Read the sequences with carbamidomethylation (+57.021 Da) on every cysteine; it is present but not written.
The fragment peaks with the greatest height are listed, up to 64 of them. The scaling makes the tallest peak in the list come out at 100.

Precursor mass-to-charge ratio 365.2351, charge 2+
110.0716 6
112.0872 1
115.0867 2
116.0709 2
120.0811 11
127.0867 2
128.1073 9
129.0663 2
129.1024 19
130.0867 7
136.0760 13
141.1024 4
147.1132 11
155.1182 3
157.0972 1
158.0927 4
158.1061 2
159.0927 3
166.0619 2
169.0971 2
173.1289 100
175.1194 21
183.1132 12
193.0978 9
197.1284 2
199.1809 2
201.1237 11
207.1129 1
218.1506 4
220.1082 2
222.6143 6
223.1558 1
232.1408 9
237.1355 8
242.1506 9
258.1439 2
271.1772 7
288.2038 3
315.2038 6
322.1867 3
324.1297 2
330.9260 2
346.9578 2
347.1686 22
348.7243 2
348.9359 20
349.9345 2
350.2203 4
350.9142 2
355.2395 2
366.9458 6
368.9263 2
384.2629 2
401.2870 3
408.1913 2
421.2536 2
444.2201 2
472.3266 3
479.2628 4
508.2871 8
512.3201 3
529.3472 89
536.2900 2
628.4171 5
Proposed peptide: TVGALLR (prob. 99%)
Theoretical neutral mass: 728.4545 Da
Bond coverage: 6 of 6
Protein's organism: Homo sapiens
Measured neutral mass: 728.456 Da
Stretches of unproven order: none
Assigned peaks: 112.0872 immonium R-NH3; 129.0663 internal GA; 129.1024 internal VG-CO; 157.0972 internal VG; 158.0927 y_1-NH3; 173.1289 a_2; 175.1194 y_1; 183.1132 b_2-H2O; 201.1237 b_2; 242.1506 internal GAL; 258.1439 b_3; 271.1772 y_2-NH3; 288.2038 y_2; 384.2629 y_3-NH3; 401.2870 y_3; 472.3266 y_4; 512.3201 y_5-NH3; 529.3472 y_5; 628.4171 y_6

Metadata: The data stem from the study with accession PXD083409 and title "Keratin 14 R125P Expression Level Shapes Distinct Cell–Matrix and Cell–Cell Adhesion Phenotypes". The sample was prepared from Homo sapiens. The sample: material: integrin adhesion complexes from keratinocytes; time: 72 h culture; extract: DTBP-crosslinked integrin adhesion complex isolation, in-gel trypsin digestion. The digesting enzyme was trypsin. Acquisition was done on Q Exactive HF.